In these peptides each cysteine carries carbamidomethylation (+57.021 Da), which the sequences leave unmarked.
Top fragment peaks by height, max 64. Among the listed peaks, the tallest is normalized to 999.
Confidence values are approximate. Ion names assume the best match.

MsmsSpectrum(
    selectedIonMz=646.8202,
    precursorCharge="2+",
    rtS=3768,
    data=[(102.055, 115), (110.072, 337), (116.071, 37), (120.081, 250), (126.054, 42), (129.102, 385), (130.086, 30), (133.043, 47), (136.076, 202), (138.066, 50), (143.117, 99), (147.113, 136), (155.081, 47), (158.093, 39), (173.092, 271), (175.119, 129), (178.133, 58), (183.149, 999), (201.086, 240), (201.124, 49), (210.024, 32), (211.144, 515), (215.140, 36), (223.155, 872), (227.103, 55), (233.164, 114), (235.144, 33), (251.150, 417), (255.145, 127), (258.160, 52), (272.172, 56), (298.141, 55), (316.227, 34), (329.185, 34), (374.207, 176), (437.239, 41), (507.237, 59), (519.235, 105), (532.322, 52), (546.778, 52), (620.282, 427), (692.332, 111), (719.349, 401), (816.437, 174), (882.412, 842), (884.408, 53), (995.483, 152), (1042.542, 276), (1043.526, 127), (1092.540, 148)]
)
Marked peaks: {"imm E": 102.06, "imm C(cam)": 133.04, "imm Y": 136.08, "y1-NH3": 158.09, "a2": 173.09, "y1": 175.12, "b2": 201.09, "y2-NH3": 255.15, "y2": 272.17, "b3": 298.14, "int(PIY)": 374.21, "y4": 519.24, "y9++": 546.78, "y5": 620.28, "y6": 719.35, "y7": 882.41, "y9": 1092.54}
Leading candidate: AEPIYVTSCPR
Estimated confidence: 99%
Close rivals: none close
Chemical formula: C56H89N15O18S
Calculated mass: 1291.6231 Da
Share of listed intensity explained: 37%
Bond coverage: 8 of 10
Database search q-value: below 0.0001
Protein match: Pectate lyase superfamily protein domain-containing protein (LOC100794954, I1N942)
Position in protein: 325-335
Stretches of unproven order: A1-E2, S8-C9

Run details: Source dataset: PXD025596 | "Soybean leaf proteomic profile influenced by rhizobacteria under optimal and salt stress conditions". Sampled organism(s): Glycine max. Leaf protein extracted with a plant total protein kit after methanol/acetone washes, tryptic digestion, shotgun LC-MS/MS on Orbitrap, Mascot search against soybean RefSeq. The sample: material: leaf; setting: growth chamber, vermiculite; time: 28 days after planting. Enzyme: trypsin. MS/MS acquired on Q Exactive HF.